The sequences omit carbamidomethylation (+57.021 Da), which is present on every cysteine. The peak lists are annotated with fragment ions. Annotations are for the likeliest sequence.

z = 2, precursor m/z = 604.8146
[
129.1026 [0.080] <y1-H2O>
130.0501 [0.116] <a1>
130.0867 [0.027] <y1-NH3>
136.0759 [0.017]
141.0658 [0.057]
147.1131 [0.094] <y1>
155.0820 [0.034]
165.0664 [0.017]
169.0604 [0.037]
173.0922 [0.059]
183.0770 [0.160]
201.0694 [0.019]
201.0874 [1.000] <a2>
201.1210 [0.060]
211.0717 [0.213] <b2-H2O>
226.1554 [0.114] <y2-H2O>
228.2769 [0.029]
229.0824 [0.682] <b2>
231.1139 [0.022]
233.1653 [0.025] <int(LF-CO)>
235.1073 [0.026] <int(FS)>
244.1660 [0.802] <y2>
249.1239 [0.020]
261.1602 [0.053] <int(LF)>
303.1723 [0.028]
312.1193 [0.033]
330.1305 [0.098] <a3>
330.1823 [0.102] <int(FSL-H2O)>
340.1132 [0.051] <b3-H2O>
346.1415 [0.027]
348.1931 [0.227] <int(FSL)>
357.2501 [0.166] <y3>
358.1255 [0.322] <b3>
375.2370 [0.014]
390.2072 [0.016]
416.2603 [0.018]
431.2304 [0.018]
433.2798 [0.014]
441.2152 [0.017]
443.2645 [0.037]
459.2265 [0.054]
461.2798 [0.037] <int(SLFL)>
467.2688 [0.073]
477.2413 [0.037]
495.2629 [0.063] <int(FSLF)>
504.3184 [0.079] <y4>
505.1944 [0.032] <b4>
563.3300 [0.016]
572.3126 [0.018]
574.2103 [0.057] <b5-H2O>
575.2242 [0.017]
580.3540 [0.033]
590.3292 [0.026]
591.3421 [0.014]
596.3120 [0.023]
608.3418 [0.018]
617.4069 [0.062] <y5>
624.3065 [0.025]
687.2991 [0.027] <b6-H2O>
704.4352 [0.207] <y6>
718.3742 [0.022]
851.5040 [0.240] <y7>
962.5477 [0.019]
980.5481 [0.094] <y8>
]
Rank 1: (ac)-DAEFSLFLPK
Estimated confidence: 0.70
Other candidates: something else - 0.30
Measured neutral mass: 1207.615 Da

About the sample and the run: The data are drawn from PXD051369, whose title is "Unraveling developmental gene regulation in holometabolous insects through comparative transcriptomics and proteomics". The sample was obtained from Bombyx mori. Conditions of this sample: material: whole animal; time: pupa, day 3 post-pupation; stage: pupa. Digestion: trypsin. MS2 spectra: HCD, acquired on Orbitrap Exploris 480.